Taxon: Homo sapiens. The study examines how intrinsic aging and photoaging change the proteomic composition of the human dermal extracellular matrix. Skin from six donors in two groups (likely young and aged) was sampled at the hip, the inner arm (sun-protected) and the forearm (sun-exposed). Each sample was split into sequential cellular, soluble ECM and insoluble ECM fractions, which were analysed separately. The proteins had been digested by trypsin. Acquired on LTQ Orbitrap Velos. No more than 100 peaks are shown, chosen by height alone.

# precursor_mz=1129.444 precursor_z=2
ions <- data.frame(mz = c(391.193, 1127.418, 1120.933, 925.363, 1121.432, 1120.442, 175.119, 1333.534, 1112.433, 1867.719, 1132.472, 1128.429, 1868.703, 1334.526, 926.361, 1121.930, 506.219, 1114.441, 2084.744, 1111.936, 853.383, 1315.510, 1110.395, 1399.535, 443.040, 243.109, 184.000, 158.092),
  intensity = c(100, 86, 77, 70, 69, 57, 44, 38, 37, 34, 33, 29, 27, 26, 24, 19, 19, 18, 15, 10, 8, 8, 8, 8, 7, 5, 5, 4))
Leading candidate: NQGSSVSQDSDSQGHSEDSER with a sodium ion in place of a proton (+21.982 Da); the site is not settled
Match confidence: 0.40
Runners-up: none in contention
Measured neutral mass: 2256.873 Da
What each peak is: 158.092 [y1-NH3], 175.119 [y1], 243.109 [b2], 391.193 [y3], 506.219 [y4], 925.363 [b9], 926.361 [b9 iso1], 1110.395 [b11-NH3], 1114.441 [y10-NH3], 1120.442 [p-H2O 2+], 1127.418 [b11], 1128.429 [b11 iso1], 1315.510 [y12-H2O], 1333.534 [y12], 1334.526 [y12 iso1], 1399.535 [b14]